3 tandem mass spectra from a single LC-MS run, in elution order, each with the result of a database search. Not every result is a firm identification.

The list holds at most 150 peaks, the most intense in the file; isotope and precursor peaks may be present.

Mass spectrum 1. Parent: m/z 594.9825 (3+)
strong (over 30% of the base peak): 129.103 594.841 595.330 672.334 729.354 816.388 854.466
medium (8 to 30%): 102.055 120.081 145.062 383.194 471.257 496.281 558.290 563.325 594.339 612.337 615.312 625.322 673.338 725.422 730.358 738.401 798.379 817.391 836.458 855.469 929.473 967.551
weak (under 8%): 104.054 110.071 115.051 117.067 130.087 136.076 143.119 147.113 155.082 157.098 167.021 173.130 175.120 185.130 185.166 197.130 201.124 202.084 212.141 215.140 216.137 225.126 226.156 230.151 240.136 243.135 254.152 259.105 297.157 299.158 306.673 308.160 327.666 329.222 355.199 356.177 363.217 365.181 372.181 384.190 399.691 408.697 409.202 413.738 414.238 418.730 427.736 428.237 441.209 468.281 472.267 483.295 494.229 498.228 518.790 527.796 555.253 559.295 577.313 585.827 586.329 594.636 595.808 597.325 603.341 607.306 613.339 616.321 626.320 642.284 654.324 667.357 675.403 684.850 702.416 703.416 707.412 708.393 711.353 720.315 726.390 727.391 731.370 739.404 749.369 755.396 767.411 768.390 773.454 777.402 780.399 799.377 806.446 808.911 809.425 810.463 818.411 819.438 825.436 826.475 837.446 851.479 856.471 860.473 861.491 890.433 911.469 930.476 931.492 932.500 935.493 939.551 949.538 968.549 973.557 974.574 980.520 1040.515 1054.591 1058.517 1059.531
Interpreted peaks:
- y1, 147.113
- y4, 414.238
- y5, 471.257
- y6, 558.290
- y7, 615.312
- y7^2, 308.160
- y8, 672.334
- y9, 729.354
- y9^2, 365.181
- y10, 816.388
- y10^2, 408.697
- y11, 929.473
- y12, 1058.517
- y17^2, 777.402
- b2, 230.151
- b5, 483.295
- b6, 612.337
- b6^2, 306.673
- b7, 725.422
- b7^2, 363.217
- b8, 854.466
- b8^2, 427.736
- b9, 967.551
- b10, 1054.591
- b10^2, 527.796
- y1-H2O, 129.103
- y1-NH3, 130.087
- y7-H2O^2, 299.158
- y8-H2O, 654.324
- y8-H2O^2, 327.666
- y9-H2O^2, 356.177
- y10-H2O, 798.379
- y10-H2O^2, 399.691
- y11-H2O, 911.469
- y12-H2O, 1040.515
- y17-H2O^2, 768.390
- b2-H2O, 212.141
- b7-H2O, 707.412
- b7-NH3, 708.393
- b8-H2O, 836.458
- b8-NH3, 837.446
- b8-H2O^2, 418.730
- b9-H2O, 949.538
- b10-H2O^2, 518.790
- a8, 826.475
- a9, 939.551
- GG internal, 115.051
- SG-CO internal, 117.067
- SG internal, 145.062
- PG internal, 155.082
- GV internal, 157.098
- IS-CO internal, 173.130
- IS internal, 201.124
- SGG internal, 202.084
- EI-CO internal, 215.140
- EI-H2O internal, 225.126
- EI internal, 243.135
- PGV internal, 254.152
- SGGG internal, 259.105
- TPGV internal, 355.199
- EIE internal, 372.181
- PGVE internal, 383.194
- PGVEI internal, 496.281
- PGVEIE internal, 625.322
- immonium E, 102.055
- y10^2+i, 409.202
- b8^2+i, 428.237
- y6+i, 559.295
- b6+i, 613.339
- PGVEIE internal+i, 626.320
- y8+i, 673.338
- y9+i, 730.358
- y10-H2O+i, 799.377
- y10+i, 817.391
- b8+i, 855.469
- b8+2i, 856.471
- y11+i, 930.476
- b9+i, 968.549
Best candidate: KTPGVEIEISGGGSGN[Ammonia-loss]GIK, 0.70

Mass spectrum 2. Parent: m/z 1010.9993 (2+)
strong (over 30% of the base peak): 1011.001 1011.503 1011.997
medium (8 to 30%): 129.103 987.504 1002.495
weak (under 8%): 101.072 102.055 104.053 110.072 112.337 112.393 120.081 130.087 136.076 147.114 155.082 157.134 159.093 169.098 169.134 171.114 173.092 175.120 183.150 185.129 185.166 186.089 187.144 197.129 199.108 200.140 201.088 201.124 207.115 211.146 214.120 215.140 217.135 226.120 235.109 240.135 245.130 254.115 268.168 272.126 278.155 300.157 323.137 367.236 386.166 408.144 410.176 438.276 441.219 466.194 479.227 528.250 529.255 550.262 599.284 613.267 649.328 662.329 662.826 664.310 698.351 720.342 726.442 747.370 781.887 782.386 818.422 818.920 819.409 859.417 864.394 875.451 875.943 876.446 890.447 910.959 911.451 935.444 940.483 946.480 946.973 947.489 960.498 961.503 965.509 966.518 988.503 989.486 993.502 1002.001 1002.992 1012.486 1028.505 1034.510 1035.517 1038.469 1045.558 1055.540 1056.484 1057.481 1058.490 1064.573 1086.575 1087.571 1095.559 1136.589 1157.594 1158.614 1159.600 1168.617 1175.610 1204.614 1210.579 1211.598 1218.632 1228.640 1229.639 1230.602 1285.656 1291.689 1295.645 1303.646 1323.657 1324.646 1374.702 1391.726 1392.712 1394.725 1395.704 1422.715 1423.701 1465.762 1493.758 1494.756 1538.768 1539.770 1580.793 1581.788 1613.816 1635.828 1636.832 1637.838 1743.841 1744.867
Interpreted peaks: nothing assigned
Best candidate: not identified

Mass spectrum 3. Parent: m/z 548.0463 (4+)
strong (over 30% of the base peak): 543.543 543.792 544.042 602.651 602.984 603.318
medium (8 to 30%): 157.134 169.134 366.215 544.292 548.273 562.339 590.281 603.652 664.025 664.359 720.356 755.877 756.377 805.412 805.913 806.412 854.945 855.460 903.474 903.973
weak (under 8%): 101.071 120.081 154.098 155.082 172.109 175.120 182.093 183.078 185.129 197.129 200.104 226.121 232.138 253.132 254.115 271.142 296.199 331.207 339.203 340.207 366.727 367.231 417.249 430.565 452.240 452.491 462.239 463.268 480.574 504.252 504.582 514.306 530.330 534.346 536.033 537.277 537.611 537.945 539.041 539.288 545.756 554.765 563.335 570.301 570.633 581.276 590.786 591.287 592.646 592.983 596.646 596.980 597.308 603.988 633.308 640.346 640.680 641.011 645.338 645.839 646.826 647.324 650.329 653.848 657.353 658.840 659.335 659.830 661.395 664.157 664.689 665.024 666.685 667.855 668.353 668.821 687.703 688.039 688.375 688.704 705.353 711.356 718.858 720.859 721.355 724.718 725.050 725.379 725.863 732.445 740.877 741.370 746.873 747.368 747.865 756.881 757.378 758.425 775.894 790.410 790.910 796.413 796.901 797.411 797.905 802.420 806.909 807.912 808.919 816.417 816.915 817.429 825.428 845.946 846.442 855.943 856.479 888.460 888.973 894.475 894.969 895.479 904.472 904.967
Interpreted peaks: nothing assigned
Best candidate: no confident match

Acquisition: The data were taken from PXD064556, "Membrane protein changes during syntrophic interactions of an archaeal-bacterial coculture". Species listed for the study: Nitratidesulfovibrio vulgaris str. Hildenborough and Methanococcus maripaludis S2. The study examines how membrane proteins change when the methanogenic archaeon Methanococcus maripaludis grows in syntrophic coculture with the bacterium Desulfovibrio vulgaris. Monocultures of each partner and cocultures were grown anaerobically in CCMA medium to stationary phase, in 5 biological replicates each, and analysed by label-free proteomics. The digest was prepared with trypsin. For these measurements the instrument was Orbitrap Exploris 480 and fragmentation was done by HCD.